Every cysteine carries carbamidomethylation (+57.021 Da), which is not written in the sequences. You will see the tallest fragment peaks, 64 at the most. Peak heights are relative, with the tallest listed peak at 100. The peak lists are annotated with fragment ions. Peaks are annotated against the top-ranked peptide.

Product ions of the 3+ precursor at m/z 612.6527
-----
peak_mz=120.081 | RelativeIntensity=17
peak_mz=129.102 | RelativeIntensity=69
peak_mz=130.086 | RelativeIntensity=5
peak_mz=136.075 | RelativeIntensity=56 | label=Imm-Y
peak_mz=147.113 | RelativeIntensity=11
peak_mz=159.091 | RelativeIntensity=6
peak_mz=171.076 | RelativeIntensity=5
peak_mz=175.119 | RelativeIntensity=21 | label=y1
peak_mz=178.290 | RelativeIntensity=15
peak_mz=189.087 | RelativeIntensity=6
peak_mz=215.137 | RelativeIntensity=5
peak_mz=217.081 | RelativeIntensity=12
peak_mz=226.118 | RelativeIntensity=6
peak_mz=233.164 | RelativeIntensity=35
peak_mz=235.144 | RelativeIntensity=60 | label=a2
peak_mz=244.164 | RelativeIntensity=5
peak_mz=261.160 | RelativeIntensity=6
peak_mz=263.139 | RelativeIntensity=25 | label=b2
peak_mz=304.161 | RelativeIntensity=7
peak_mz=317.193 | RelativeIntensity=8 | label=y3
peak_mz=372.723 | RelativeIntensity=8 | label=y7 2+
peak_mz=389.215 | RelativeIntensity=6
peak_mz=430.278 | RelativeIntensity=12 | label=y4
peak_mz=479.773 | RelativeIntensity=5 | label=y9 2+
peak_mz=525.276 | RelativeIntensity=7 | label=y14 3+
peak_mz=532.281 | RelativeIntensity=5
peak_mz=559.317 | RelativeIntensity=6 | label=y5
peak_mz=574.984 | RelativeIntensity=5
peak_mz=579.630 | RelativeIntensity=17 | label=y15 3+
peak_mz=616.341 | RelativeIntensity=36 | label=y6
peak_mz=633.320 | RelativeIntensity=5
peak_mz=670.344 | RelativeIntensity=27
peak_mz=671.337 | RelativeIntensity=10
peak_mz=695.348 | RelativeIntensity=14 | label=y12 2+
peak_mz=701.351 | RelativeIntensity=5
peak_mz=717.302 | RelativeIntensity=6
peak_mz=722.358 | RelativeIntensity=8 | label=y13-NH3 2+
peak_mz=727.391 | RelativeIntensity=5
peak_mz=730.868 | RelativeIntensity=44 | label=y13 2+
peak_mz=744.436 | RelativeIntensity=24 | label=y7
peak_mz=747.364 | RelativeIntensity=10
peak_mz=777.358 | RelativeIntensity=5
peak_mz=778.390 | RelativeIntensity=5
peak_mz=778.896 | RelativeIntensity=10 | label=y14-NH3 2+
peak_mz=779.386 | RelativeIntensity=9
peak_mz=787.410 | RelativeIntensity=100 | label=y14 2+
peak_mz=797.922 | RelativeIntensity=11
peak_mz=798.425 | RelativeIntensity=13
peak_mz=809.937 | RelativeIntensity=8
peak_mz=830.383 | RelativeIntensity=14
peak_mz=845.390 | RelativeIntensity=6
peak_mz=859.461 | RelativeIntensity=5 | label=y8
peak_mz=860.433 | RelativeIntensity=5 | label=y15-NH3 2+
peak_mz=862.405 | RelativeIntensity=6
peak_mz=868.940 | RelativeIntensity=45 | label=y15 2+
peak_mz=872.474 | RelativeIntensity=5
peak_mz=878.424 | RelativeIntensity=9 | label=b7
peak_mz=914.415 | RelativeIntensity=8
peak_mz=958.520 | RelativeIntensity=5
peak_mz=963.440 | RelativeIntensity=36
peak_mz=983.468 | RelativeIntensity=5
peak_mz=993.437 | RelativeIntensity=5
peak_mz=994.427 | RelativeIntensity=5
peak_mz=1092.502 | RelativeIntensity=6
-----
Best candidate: VYLACRDVDKGELAAR
Chance of being right: 99%
Other candidates: -
Chemical formula: C78H130N24O25S
Monoisotopic mass: 1834.9360 Da
Error: +0.2 ppm
Share of listed intensity explained: 54%
From protein: Retinol dehydrogenase 11 (Rdh11, Q9QYF1)
Species: Mus musculus
Measured neutral mass: 1834.936 Da

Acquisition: The sample was obtained from Mus musculus. Recorded for this sample: material: chromatoid body from testis; genotype: control (Smg6 floxed, Ngn3-Cre negative); extract: DDX4 immunoprecipitation (chromatoid body isolation). Digestion protease: trypsin. Acquired on LTQ Orbitrap Elite with HCD.